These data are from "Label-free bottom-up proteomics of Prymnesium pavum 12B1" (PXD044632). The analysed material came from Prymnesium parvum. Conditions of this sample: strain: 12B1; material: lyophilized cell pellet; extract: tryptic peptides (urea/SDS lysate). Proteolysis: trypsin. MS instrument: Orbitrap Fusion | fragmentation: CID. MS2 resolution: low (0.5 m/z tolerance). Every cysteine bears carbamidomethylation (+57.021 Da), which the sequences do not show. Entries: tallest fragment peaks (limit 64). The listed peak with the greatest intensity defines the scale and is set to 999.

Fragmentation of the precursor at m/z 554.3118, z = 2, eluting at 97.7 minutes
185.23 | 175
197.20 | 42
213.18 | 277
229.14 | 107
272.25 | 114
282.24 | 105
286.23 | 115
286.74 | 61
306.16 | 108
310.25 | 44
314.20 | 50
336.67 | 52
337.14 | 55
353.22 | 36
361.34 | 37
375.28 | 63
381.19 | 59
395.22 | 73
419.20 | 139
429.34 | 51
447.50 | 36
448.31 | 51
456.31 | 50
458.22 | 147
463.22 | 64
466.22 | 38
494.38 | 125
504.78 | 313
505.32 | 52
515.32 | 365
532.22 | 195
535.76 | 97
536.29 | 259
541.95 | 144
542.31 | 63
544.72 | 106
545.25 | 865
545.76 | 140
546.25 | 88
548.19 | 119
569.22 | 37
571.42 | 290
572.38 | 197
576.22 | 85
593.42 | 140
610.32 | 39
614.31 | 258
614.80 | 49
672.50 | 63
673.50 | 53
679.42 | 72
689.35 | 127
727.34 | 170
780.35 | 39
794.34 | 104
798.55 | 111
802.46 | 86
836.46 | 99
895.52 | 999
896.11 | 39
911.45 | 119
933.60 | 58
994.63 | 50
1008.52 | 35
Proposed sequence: IVTDFILMR, 99%
Monoisotopic mass: 1106.6158 Da | Precursor error: -6.1 ppm | Backbone bonds with an ion: 8 of 8 | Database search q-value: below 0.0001 | Protein: Protein kinase domain-containing protein (AB1Y20_018454, A0AB34JS11) | Residues: 202-210 | Precursor neutral mass: 1106.609 Da
Peak annotations: 185.23 = a2+, 213.18 = b2+, 286.23 = a3+, 306.16 = y2+, 314.20 = b3+, 419.20 = y3+, 429.34 = b4+, 448.31 = y7++, 515.32 = y4-NH3+, 532.22 = y4+, 545.25 = prec-H2O++, 576.22 = b5+, 679.42 = y5+, 689.35 = b6+, 794.34 = y6+, 802.46 = b7+, 895.52 = y7+, 933.60 = b8+, 994.63 = y8+